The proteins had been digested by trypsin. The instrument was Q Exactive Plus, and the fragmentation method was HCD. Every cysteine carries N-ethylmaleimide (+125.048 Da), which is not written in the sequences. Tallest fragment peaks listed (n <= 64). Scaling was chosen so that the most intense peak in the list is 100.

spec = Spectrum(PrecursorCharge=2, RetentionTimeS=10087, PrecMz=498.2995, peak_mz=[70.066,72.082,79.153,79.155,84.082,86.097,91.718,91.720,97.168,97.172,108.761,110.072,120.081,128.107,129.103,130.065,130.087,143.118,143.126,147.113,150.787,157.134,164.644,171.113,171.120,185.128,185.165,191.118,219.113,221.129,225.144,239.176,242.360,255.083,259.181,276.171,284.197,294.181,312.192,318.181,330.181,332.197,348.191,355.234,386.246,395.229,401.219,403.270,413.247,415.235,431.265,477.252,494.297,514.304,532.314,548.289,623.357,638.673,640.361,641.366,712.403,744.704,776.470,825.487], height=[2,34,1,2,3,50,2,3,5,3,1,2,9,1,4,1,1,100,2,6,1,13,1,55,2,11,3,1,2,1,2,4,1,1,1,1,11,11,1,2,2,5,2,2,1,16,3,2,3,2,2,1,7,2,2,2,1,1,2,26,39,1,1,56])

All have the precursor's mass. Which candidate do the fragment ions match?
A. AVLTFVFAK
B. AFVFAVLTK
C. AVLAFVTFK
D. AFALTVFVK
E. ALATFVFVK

C
Matched ions (b and y): 7 for A, 3 for B, 11 for C, 2 for D and 2 for E.

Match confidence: 0.99
Peak labels:
| m/z | ion |
|---|---|
| 143.118 | a2 |
| 825.487 | y7 |
| 171.113 | b2 |
| 86.097 | immonium L/I |
| 712.403 | y6 |
| 72.082 | immonium V |
| 641.366 | y5 |
| 395.229 | y3 |
| 157.134 | internal-LA-CO |
| 294.181 | y2 |
| 185.128 | internal-LA |
| 284.197 | b3 |
| 120.081 | immonium F |
| 494.297 | y4 |
| 147.113 | y1 |
| 332.197 | internal-LAF |
| 129.103 | y1-H2O |
| 413.247 | y7²⁺ |
| 84.082 | immonium K-NH3 |
| 431.265 | internal-VLAF |
| 348.191 | y6-NH3²⁺ |
| 219.113 | internal-AF |
| 318.181 | internal-AFV |
| 355.234 | b4 |
| 130.087 | y1-NH3 |
| 623.357 | y5-H2O |
| 191.118 | internal-AF-CO |
| 276.171 | y2-H2O |